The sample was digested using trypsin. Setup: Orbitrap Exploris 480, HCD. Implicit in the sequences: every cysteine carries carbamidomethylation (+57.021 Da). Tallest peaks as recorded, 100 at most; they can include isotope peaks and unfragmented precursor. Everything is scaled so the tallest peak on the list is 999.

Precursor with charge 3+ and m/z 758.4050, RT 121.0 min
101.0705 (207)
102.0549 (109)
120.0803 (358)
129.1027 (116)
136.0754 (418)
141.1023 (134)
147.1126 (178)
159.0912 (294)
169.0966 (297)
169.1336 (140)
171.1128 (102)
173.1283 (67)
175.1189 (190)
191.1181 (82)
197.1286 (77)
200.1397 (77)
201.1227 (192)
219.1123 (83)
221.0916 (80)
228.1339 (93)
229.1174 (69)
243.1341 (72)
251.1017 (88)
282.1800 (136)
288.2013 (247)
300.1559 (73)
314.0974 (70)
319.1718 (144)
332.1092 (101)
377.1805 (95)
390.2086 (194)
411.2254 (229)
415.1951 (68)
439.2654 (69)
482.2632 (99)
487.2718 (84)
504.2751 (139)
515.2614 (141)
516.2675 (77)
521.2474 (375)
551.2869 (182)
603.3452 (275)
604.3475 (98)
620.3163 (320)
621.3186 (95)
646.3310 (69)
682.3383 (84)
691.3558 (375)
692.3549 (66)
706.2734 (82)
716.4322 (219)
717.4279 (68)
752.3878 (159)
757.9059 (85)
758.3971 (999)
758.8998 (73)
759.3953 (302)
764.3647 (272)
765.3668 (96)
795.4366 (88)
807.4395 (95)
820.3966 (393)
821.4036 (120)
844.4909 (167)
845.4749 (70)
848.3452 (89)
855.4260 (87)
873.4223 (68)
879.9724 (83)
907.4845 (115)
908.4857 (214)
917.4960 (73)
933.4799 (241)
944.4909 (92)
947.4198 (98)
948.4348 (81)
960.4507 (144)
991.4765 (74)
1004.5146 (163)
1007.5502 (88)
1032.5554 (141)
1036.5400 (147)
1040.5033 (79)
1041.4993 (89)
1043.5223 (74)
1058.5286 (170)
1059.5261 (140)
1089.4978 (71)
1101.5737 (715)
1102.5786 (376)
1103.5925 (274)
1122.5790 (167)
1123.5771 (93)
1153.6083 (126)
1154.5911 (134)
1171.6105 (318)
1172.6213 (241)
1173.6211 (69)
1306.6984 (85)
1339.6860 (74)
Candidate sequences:
1. LGGVGMPGQGLAIDYQIVTDIR: secure, 99%
Modified residues: none | Monoisotopic mass: 2272.1886 Da | Backbone bonds with an ion: 12 of 21 | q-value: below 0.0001 | Stretches of unproven order: L1-G2, V4-M6, P7-L11, A12-I13, T19-D20
Annotation: 101.0705 imm(Q); 136.0754 imm(Y); 171.1128 b2+; 175.1189 y1+; 200.1397 a3+; 228.1339 b3+; 288.2013 y2+; 300.1559 AID internal; 487.2718 a6+; 504.2751 y4+; 515.2614 b6+; 516.2675 b6+ isotope; 603.3452 y5+; 604.3475 y5+ isotope; 716.4322 y6+; 758.3971 parent+++; 844.4909 y7+; 879.9724 y16++; 1007.5502 y8+; 1122.5790 y9+; 1123.5771 y9+ isotope; 1306.6984 y11+
Probable co-eluting peptide: AFGTPLGQTANIPALEAVMASGR, charge 3, m/z 758.06; its peaks: 219.1123 b2+; 319.1718 y3+; 377.1805 b4+; 390.2086 y4+; 521.2474 y5+; 620.3163 y6+; 691.3558 y7+; 820.3966 y8+; 933.4799 y9+; 1004.5146 y10+; 1058.5286 b11+; 1101.5737 y11+; 1171.6105 b12+